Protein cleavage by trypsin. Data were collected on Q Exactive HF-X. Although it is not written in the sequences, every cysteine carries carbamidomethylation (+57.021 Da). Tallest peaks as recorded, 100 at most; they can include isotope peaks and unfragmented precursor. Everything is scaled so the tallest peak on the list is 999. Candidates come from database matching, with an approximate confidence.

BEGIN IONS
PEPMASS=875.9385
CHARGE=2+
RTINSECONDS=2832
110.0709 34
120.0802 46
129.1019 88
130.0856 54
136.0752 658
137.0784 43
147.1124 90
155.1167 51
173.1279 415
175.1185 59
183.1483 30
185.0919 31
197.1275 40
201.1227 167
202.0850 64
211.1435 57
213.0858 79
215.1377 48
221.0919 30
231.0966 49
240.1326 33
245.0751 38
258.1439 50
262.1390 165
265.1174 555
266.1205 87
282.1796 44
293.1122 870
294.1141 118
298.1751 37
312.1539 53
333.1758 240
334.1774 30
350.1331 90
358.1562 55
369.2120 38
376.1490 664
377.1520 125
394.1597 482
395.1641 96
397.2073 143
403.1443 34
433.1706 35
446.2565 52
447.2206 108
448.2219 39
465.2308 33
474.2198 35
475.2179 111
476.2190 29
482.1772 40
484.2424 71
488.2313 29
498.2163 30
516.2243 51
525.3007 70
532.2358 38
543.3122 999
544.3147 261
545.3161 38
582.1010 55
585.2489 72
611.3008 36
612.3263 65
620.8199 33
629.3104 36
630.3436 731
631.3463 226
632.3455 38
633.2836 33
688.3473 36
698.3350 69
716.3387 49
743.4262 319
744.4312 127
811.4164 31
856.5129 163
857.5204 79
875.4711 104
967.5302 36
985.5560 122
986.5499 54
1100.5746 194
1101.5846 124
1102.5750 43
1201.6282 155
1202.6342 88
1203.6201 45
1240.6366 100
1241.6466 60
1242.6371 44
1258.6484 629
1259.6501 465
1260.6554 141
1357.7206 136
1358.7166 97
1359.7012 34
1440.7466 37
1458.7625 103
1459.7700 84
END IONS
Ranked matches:
1. YETVGTDELLSPLADK (very strong, 99%)
Modified residues: none
Formula: C77H123N17O29
Calculated monoisotopic mass: 1749.8673 Da
Precursor mass error: -2.7 ppm
Intensity explained: 86%
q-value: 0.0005
Residues the ladder does not order: Y1-E2
Peak assignments:
mz,ion
543.31,y5
293.11,b2
630.34,y6
376.15,b3-18
136.08,Imm-Y
1258.65,y12
265.12,a2
394.16,b3
1259.65,y12+i
173.13,int. TV-28
743.43,y7
544.31,y5+i
333.18,y3
631.35,y6+i
1100.57,y10
201.12,int. TV
262.14,y2
856.51,y8
1201.63,y11
397.21,int. PLAD
1260.66,y12+2i
1357.72,y13
744.43,y7+i
377.15,b3-18+i
1101.58,y10+i
985.56,y9
294.11,b2+i
475.22,b4-18
1458.76,y14
1240.64,y12-18
1358.72,y13+i
395.16,b3+i
147.11,y1
1202.63,y11+i
129.10,y1-18
266.12,a2+i
1459.77,y14+i
213.09,int. ET-18
857.52,y8+i
525.30,y5-18
1241.65,y12-18+i
211.14,int. PL
130.09,y1-17
446.26,y4
258.14,int. TVG
231.10,int. ET
282.18,int. PLA
137.08,Imm-Y+i
632.35,y6+2i
532.24,b5-18
545.32,y5+2i
369.21,int. SPLA
245.08,int. DE
1440.75,y14-18
298.18,int. LSP
403.14,int. GTDE
240.13,int. TVG-18
633.28,b6-18
620.82,y12-18^2
185.09,int. SP
334.18,y3+i
183.15,int. PL-28
476.22,b4-18+i